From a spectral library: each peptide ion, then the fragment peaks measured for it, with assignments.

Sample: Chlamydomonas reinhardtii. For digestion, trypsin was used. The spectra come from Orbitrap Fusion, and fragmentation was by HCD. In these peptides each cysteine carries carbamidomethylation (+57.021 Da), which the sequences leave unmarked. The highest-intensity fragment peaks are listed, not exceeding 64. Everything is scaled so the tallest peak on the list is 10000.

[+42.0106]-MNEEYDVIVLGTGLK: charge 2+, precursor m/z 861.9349
154.24 [527]
173.48 [10000]
173.49 [3762]
174.06 [595] b1
202.42 [530]
216.09 [532]
216.10 [654] internal GTG
226.08 [760]
239.84 [536]
243.68 [599]
244.09 [1594]
288.10 [948] b2
294.11 [582]
317.22 [797] y3
332.11 [611]
333.62 [557]
353.19 [613]
364.54 [589]
373.13 [646] internal NEE
417.14 [1943] b3
431.46 [526]
475.29 [2686] y5
544.63 [625]
546.19 [1198] b4
566.05 [555]
570.54 [622]
588.37 [1849] y6
613.11 [586]
638.93 [534]
678.35 [527]
687.44 [1119] y7
695.11 [541]
695.61 [593]
709.43 [525]
729.56 [544]
730.05 [612]
742.64 [557]
799.98 [573]
800.52 [1711] y8
811.95 [562]
824.28 [651] b6
868.41 [581]
932.12 [644]
951.19 [601]
968.34 [530]
1004.71 [530]
1005.55 [598]
1012.16 [547]
1014.62 [737] y10
1150.77 [702]
1172.37 [587]
1177.68 [1367] y11
1257.75 [589]
1285.22 [580]
1306.72 [790] y12
1363.82 [611]
1367.68 [614]
1388.26 [534]
1545.10 [544]
1570.40 [619]
1615.11 [707]
1635.83 [535]
1703.85 [737]
1726.61 [538]
Posterior probability: 99%

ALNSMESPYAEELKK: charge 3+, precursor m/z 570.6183
129.10 [677] y1-H2O
136.08 [1293] Y immonium
147.11 [544] y1
157.13 [4456] a2
173.48 [10000]
174.09 [724]
185.13 [566] b2
275.08 [924]
280.54 [544]
308.32 [555]
312.51 [570]
333.12 [889] internal NSM
432.53 [566]
434.27 [970]
446.20 [541]
468.51 [551]
473.24 [629]
475.25 [562]
476.50 [591]
489.27 [1403] y8^2+
513.23 [651]
515.58 [917]
529.35 [864]
533.29 [566]
590.24 [555] internal PYAEE
627.31 [541]
655.01 [593]
662.82 [792] y11^2+
668.51 [564]
671.82 [551]
688.43 [656]
692.18 [543]
699.45 [587]
706.34 [855] y12^2+
717.41 [635] y6
724.34 [833]
754.38 [568]
754.85 [608] y13-NH3^2+
763.36 [2220] y13^2+
778.39 [2095]
824.37 [664]
844.39 [550]
865.42 [598]
941.45 [566]
963.43 [584]
975.47 [582]
977.53 [1306] y8
1058.60 [564]
1064.56 [1152] y9
1076.52 [667]
1136.78 [549]
1193.61 [764] y10
1216.67 [582]
1290.47 [767]
1294.97 [569]
1315.96 [544]
1325.65 [542]
1375.92 [622]
1587.25 [559]
1601.70 [569]
1661.76 [582]
1665.18 [552]
1687.64 [685]
1714.20 [620]
Posterior probability: 99%

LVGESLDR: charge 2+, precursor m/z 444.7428
120.08 [104]
129.10 [180] internal VG-CO
136.08 [216]
149.04 [1445]
157.10 [558] internal VG
159.08 [113]
167.06 [483]
167.08 [164]
173.48 [718]
173.49 [193]
175.12 [1389] y1
185.09 [223]
185.16 [4961] a2
201.12 [182] internal SL
213.16 [1047] b2
215.14 [200]
223.06 [208]
225.04 [483]
226.12 [361]
227.02 [130]
270.14 [107]
270.18 [169] b3
273.12 [215] y2-NH3
274.10 [204] internal GES
324.99 [365]
341.02 [3931]
343.00 [404]
359.03 [9014]
359.04 [112]
388.20 [109] y7^2+
403.23 [181] y3
429.09 [1473]
490.26 [1351] y4
517.33 [167]
619.31 [363] y5
641.29 [135]
645.37 [144]
658.31 [143] y6-H2O
659.30 [219] y6-NH3
676.33 [10000] y6
775.39 [1216] y7
Posterior probability: 99%

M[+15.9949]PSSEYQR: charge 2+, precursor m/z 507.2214
150.78 [1002]
150.78 [964]
150.79 [637]
173.48 [823]
173.48 [10000]
175.12 [1399] y1
181.10 [1427] b2-CH4SO
189.09 [1156]
213.69 [603]
223.90 [594]
241.93 [661]
245.09 [1006] b2
253.95 [603]
269.34 [606]
289.03 [595]
303.18 [969] y2
312.43 [605]
345.00 [623]
350.21 [615]
358.66 [632]
362.17 [603]
385.19 [614]
422.23 [611]
433.70 [1882] y7^2+
435.55 [603]
442.22 [676]
466.22 [667]
466.24 [2158] y3
475.22 [7524] parent-CH4SO^2+
478.80 [615]
493.19 [860]
497.57 [626]
498.22 [2140] parent-H2O^2+
533.33 [684]
546.71 [667]
595.28 [657] y4
607.86 [629]
616.97 [886]
635.47 [600]
641.97 [676]
643.81 [646]
647.27 [681] b6-CH4SO
652.32 [666]
677.43 [628]
682.32 [2676] y5
732.10 [662]
732.61 [673]
751.33 [646] y6-H2O
768.87 [747]
769.35 [3730] y6
774.64 [685]
779.34 [682]
810.15 [596]
810.43 [747]
822.06 [617]
828.42 [734]
847.53 [688]
866.40 [1743] y7
909.75 [676]
918.82 [700]
924.40 [618]
936.13 [605]
1007.95 [605]
1008.02 [599]
Posterior probability: 99%

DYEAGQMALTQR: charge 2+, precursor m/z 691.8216
136.08 [1744] Y immonium
152.06 [663]
173.48 [10000]
173.49 [687]
175.12 [988] y1
183.08 [505] internal EA-H2O
201.09 [823] internal EA
234.14 [632]
249.16 [2025]
251.10 [7583] a2
257.12 [572] internal AGQ
277.15 [1027]
279.10 [3665] b2
293.11 [596] internal YE
298.49 [435]
303.18 [818] y2
330.06 [659]
353.29 [440]
368.16 [712]
388.17 [519] internal AGQM
404.22 [2323] y3
405.21 [1226]
408.14 [2749] b3
438.83 [454]
465.25 [593]
479.18 [539] b4
499.58 [479]
517.31 [1704] y4
533.49 [454]
544.79 [1213]
555.37 [445]
569.63 [465]
583.45 [511]
588.35 [2900] y5
594.04 [444]
607.37 [454]
682.82 [498] parent-H2O^2+
714.04 [446]
719.39 [3574] y6
728.41 [468]
729.72 [493]
823.07 [472]
840.32 [438]
847.45 [1956] y7
868.76 [450]
881.47 [554]
887.44 [918] y8-NH3
892.17 [449]
904.47 [6011] y8
924.43 [479]
925.44 [661]
934.17 [561]
975.50 [4958] y9
978.52 [3818]
1006.40 [555]
1015.76 [503]
1023.15 [481]
1057.75 [466]
1078.56 [459]
1082.36 [462]
1082.49 [483]
1086.54 [497] y10-H2O
1104.55 [1459] y10
1212.93 [510]
Posterior probability: 99%